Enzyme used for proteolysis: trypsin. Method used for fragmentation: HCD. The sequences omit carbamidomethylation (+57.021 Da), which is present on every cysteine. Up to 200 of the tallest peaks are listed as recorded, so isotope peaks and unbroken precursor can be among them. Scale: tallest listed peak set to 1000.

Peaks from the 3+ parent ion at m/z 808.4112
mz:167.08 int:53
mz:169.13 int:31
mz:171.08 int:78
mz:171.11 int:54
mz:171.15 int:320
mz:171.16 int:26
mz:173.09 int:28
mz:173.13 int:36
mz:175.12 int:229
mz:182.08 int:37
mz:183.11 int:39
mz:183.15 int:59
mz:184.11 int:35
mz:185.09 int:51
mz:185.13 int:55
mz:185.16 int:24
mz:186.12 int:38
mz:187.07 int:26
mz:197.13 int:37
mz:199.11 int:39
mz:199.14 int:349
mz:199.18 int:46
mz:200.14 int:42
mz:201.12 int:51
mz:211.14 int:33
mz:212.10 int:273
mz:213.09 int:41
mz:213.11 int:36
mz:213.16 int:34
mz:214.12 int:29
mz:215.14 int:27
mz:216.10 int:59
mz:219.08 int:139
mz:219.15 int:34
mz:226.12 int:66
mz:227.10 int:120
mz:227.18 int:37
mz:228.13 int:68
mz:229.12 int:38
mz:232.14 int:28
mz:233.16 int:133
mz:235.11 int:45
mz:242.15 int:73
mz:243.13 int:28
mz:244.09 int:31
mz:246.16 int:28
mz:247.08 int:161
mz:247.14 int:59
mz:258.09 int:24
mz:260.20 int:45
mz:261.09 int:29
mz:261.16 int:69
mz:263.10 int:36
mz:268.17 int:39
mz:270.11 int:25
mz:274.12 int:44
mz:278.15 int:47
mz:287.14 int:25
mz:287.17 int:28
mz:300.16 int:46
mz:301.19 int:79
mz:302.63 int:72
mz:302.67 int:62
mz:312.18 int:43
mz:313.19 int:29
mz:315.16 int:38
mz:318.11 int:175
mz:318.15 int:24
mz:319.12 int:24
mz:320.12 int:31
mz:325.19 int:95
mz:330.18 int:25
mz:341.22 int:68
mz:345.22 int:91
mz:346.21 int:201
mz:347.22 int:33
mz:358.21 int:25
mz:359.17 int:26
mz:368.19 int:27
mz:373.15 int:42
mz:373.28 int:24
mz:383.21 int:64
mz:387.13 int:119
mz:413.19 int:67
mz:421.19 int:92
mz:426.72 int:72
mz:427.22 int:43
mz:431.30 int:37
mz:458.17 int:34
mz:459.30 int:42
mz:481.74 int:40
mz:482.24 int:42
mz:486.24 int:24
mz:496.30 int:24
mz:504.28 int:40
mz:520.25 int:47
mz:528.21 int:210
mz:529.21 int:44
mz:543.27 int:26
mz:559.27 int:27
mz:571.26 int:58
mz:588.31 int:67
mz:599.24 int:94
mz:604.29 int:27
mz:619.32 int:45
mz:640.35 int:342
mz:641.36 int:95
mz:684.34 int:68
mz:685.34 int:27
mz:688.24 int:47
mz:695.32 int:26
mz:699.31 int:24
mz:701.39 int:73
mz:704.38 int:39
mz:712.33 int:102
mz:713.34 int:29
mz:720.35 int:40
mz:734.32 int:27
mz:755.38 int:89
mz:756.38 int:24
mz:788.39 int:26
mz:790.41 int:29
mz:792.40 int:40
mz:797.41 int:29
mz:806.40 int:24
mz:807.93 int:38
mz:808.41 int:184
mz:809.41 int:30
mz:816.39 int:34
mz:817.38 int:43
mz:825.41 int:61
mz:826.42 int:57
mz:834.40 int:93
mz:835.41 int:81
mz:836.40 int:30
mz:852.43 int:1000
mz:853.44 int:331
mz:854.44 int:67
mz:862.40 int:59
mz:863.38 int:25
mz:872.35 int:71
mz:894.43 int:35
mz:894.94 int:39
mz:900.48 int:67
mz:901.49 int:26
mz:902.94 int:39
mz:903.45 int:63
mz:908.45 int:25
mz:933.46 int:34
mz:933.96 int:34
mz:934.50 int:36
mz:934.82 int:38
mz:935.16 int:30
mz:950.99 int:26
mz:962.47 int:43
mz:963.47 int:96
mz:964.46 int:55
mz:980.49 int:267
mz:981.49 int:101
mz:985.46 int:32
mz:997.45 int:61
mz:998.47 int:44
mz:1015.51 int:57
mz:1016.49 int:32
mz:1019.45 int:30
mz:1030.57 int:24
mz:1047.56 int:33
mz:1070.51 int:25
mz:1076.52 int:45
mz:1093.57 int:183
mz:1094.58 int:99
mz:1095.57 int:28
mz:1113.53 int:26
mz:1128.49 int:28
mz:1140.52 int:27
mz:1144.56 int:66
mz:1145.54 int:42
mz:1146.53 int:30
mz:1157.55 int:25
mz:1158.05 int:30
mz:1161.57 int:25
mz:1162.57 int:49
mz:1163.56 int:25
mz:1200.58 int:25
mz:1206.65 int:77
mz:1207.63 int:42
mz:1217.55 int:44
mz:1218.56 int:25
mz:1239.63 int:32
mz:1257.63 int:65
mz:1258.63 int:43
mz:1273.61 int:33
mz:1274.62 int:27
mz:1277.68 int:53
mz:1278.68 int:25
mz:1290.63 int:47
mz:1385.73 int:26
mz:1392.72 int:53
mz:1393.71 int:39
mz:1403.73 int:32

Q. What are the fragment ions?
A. 175.12 is y1 +R | 312.18 is y2 +H | 383.21 is y3 +A | 496.30 is y4 +I | 640.35 is y6 +GS | 755.38 is y7 +D | 852.43 is y8 +P | 426.72 is y8++ | 980.49 is y9 +Q | 1093.57 is y10 +L | 1206.65 is y11 +L | 1277.68 is y12 +A | 1392.72 is y13 +D | 902.94 is y16++ +PEW | 1162.57 is y20++ | 199.14 is b2 +VV | 346.21 is b3 +F | 459.30 is b4 +L | 619.32 is b5 +C | 1146.53 is b9 | 1217.55 is b10 +A | 834.40 is y8-H2O | 962.47 is y9-H2O | 963.47 is y9-NH3 | 481.74 is y9-H2O++ | 482.24 is y9-NH3++ | 894.43 is y16-NH3++ | 171.15 is a2 | 431.30 is a4 | 808.41 is prec+++ | 173.13 is internal SI-CO | 183.11 is internal SI-H2O | 185.09 is internal PD-CO | 185.13 is internal AL | 187.07 is internal DA | 199.11 is internal PE-CO | 199.18 is internal LL-CO | 201.12 is internal SI | 213.09 is internal PD | 219.15 is internal VF-CO | 226.12 is internal QP | 227.10 is internal PE | 227.18 is internal LL | 233.16 is internal FL-CO | 242.15 is internal LQ | 247.14 is internal VF | 258.09 is internal CP | 261.16 is internal FL | 270.11 is internal PDG | 274.12 is internal LC | 300.16 is internal DAL | 373.15 is internal WDA | 387.13 is internal CPE | 421.19 is internal FLC | 520.25 is internal VFLC | 528.21 is internal PEWD | 599.24 is internal PEWDA | 712.33 is internal PEWDAL | 347.22 is b3 iso1 | 427.22 is y8++ iso1 | 529.21 is internal PEWD iso1 | 641.36 is y6 iso1 | 713.34 is internal PEWDAL iso1 | 756.38 is y7 iso1 | 835.41 is y8-H2O iso1 | 853.44 is y8 iso1 | 854.44 is y8 iso2 | 894.94 is y16-NH3++ iso1 | 903.45 is y16++ iso1 | 981.49 is y9 iso1 | 1094.58 is y10 iso1 | 1218.56 is b10 iso1 | 1278.68 is y12 iso1

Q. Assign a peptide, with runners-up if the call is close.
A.
1) VVFLCPEWDALLQPDGSIAHR | very strong, 99%

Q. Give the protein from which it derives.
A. Platelet activating factor acetylhydrolase IB (EmuJ_000121000, A0A087VYY6), residues 164 to 184.

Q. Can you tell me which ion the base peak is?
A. The ion observed at m/z 852.43 is y8. It represents the last 8 residues (PDGSIAHR), charge 1+.